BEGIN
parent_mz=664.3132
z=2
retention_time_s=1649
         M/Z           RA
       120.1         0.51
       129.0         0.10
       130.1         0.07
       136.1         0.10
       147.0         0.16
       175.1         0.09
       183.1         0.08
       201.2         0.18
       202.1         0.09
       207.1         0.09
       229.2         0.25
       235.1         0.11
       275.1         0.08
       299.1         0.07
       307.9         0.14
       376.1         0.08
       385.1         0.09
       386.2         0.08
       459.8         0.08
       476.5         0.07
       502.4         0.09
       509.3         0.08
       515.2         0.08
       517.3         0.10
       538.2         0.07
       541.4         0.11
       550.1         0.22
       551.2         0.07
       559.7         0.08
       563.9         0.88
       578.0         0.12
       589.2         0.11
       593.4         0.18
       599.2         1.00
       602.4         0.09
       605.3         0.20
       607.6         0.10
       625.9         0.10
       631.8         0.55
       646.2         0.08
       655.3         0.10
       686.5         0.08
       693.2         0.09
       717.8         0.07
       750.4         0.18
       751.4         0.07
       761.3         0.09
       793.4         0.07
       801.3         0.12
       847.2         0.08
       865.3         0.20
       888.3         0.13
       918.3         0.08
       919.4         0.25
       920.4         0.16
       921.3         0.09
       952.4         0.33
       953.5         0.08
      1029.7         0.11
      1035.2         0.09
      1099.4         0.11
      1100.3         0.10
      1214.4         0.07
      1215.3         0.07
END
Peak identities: 120.1 (imm(F)), 129.0 (y1-H2O), 147.0 (y1), 201.2 (a2), 229.2 (b2), 275.1 (y2), 376.1 (b3), 385.1 (y3-H2O), 476.5 (y8^2), 502.4 (y4), 578.0 (b5), 655.3 (p-H2O^2), 750.4 (y6), 751.4 (y6 M+1), 865.3 (y7), 952.4 (y8), 953.5 (y8 M+1), 1035.2 (b9-H2O), 1099.4 (y9), 1100.3 (y9 M+1), 1214.4 (y10)
Plausible peptides:
#1 LDFSDTM[Oxidation]VQQK, near certain
Precursor mass error: -0.5 ppm | Share of listed intensity explained: 32% | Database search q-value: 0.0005 | Taxon: Homo sapiens | Neutral mass: 1326.612 Da

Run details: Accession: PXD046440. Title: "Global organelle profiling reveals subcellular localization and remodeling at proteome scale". The study covers Homo sapiens and Human coronavirus OC43. Sample conditions: strain: HEK293; material: cells. Peptides were generated by digestion with trypsin. Data were collected with HCD fragmentation on Orbitrap Fusion Lumos. Fragment masses are of low resolution, good to about 0.5 m/z.